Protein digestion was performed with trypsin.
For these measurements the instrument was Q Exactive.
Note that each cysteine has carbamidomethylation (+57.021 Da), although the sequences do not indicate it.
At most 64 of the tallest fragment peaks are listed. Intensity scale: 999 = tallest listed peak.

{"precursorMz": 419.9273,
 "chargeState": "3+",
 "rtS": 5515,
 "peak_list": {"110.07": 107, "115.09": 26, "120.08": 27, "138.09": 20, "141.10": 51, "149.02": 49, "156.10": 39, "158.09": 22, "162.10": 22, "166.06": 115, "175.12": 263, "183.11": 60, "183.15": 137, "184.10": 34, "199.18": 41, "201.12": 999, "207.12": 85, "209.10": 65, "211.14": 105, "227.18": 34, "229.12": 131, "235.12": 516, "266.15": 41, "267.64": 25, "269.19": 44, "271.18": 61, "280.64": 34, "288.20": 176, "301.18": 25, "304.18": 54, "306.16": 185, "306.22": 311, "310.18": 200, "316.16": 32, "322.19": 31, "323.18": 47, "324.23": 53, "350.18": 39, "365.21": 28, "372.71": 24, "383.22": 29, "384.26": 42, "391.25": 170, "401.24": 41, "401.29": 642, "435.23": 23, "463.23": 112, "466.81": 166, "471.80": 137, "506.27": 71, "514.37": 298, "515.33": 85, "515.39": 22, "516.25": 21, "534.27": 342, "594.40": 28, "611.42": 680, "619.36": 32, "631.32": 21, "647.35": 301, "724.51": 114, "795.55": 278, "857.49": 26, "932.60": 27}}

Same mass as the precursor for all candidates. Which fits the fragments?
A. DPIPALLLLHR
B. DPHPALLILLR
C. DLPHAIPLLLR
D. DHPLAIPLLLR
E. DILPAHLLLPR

Selected: C, DLPHAIPLLLR.

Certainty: 99%
Assignments: 110.07: imm(H), 158.09: y(1)-NH3, 175.12: y(1), 183.15: internal-LP-CO, 199.18: internal-LL-CO, 201.12: a(2), 207.12: internal-PH-CO, 209.10: internal-HA, 211.14: internal-LP, 227.18: internal-LL, 229.12: b(2), 235.12: internal-PH, 267.64: b(5) 2+, 271.18: y(2)-NH3, 288.20: y(2), 306.16: internal-PHA, 306.22: y(5) 2+, 322.19: internal-HAI, 324.23: internal-IPL, 372.71: b(7) 2+, 384.26: y(3)-NH3, 401.29: y(3), 435.23: a(4), 463.23: b(4), 466.81: y(8) 2+, 506.27: a(5), 514.37: y(4), 515.33: y(9) 2+, 516.25: b(5)-H2O, 534.27: b(5), 594.40: y(5)-NH3, 611.42: y(5), 619.36: a(6), 647.35: b(6), 724.51: y(6), 795.55: y(7), 857.49: b(8), 932.60: y(8)